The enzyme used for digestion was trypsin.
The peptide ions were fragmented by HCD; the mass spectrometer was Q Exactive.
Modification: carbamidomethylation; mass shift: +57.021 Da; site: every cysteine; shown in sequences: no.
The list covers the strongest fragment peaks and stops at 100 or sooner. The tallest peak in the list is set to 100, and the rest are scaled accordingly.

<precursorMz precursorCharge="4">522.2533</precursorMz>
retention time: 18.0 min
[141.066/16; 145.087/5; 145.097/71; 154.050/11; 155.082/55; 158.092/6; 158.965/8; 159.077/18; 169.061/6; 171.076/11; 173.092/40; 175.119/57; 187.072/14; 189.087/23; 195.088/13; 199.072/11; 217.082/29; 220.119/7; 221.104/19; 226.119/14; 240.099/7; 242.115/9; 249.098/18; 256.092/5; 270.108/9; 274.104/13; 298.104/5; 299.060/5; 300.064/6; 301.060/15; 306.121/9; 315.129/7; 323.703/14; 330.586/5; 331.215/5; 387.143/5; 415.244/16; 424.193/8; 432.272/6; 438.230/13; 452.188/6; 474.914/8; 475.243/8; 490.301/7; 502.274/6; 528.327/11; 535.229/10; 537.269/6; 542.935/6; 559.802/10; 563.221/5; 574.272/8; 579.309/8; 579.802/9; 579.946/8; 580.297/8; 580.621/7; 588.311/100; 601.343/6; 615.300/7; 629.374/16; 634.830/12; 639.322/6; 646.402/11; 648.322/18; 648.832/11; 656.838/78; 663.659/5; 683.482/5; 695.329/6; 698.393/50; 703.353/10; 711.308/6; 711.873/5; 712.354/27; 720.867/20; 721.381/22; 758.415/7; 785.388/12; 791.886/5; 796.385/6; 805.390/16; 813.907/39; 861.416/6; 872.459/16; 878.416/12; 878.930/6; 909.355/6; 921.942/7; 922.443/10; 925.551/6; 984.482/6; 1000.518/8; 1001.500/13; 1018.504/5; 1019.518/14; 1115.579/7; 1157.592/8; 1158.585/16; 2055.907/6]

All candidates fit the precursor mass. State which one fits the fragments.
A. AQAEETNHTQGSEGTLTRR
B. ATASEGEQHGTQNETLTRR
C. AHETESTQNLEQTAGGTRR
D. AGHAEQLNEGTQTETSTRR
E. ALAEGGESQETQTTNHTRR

B - ATASEGEQHGTQNETLTRR. b and y ion matches: 5 for A, 17 for B, 3 for C, 3 for D and 3 for E.

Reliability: very high
Fragment matches:
588.311  y10(2+)
656.838  y11(2+)
145.097  a2
175.119  y1
155.082  b2-H2O
173.092  b2
813.907  y14(2+)
217.082  internal-SE
712.354  y12-NH3(2+)
189.087  internal-SE-CO
720.867  y12(2+)
648.322  y11-NH3(2+)
159.077  internal-AS
629.374  y5-NH3
415.244  y3-NH3
805.390  y14-NH3(2+)
872.459  y7-NH3
1158.585  y10-NH3
141.066  internal-AS-H2O
323.703  y5(2+)
226.119  b3-H2O
187.072  internal-EG
274.104  internal-SEG
438.230  y11(3+)
195.088  internal-HG
785.388  y13(2+)
878.416  y15(2+)
199.072  internal-SE-H2O
528.327  y4-NH3
646.402  y5
559.802  y9(2+)
922.443  y16(2+) M+1
535.229  b11(2+)
579.802  y10-NH3(2+)
1000.518  y8-NH3
579.309  y10-H2O(2+)
424.193  internal-QHGT
1157.592  y10-H2O
921.942  y16(2+)
315.129  internal-GEQ
758.415  y6-NH3
158.092  y1-NH3
432.272  y3
542.935  y14(3+)
452.188  internal-GEQH
169.061  internal-EG-H2O
256.092  internal-SEG-H2O
711.873  y12-H2O(2+)
331.215  y2